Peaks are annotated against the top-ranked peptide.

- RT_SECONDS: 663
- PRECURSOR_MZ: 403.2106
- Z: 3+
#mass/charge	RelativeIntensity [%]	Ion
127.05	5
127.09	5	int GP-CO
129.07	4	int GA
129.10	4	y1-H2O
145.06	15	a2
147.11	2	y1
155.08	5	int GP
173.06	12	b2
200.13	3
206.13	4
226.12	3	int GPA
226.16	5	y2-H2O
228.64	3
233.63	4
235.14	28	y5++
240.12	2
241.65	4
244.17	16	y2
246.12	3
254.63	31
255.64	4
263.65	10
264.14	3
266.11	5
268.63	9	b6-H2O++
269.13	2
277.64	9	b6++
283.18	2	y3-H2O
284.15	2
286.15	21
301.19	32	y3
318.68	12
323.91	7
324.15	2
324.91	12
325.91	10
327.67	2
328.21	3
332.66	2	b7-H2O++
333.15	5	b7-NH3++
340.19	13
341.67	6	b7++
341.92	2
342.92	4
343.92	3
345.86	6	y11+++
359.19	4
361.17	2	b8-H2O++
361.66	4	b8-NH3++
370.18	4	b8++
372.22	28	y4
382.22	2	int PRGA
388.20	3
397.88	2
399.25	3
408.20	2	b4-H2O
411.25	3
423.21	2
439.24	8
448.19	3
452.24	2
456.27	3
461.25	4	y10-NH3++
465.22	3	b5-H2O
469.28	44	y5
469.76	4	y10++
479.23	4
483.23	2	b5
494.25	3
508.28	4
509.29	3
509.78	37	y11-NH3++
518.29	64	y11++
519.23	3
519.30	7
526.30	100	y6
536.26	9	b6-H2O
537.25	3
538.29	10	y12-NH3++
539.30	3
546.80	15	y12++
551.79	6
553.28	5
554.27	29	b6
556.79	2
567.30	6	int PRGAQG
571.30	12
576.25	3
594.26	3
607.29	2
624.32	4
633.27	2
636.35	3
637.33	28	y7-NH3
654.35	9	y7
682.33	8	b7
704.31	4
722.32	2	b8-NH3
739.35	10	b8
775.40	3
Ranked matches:
1. DGPRGAQGPAGPK - almost certain
Monoisotopic mass: 1206.6105 Da; Mass error: -0.5 ppm; Cleavages seen: 11 of 12; Order taken from the database: R4-G5

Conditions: Sample details: run type: standard. Precursors were fragmented using HCD. Origin: chemical peptide synthesis.